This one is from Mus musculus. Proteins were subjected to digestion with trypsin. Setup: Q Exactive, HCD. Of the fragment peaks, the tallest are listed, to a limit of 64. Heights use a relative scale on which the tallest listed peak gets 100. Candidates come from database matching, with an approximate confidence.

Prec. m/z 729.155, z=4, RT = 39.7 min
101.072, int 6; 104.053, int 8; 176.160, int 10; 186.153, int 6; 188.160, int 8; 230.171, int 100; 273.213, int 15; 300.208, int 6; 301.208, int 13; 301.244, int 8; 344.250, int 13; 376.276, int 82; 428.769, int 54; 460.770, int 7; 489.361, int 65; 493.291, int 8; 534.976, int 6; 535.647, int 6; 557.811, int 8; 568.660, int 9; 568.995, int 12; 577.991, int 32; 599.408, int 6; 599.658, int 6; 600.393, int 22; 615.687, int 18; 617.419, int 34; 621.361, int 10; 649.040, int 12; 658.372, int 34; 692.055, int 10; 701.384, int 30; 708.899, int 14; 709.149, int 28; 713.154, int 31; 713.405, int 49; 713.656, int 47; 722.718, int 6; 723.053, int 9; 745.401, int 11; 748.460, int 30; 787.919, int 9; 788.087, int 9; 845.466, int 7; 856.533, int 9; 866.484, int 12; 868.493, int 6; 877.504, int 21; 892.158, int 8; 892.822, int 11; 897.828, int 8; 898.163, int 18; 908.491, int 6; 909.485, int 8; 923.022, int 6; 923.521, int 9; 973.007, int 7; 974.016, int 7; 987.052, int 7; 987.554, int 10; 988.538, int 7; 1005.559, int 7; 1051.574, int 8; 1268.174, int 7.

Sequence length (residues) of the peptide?
The peptide is 16 residues long.

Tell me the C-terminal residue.
Residue: lysine (K).

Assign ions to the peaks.
376.276	y1
489.361	y2
617.419	y3
748.460	y4
877.504	y5
1005.559	y6
868.493	y10(2+)
301.208	b1
460.770	b4(2+)
722.718	b12(3+)
599.408	y3-18
600.393	y3-17
987.554	y6-18
988.538	y6-17
856.533	b4-64
273.213	a1
713.154	precursor-64(4+)
101.072	imm(Q)
104.053	imm(M)
230.171	tag ion
713.405	precursor-64(4+) isotope
713.656	precursor-64(4+) 2nd isotope
723.053	b12(3+) isotope

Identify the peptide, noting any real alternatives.
(+229.16)-AM(+15.99)K(+229.16)DEEK(+229.16)MELQEMQLK(+229.16)
ID confidence: 0.95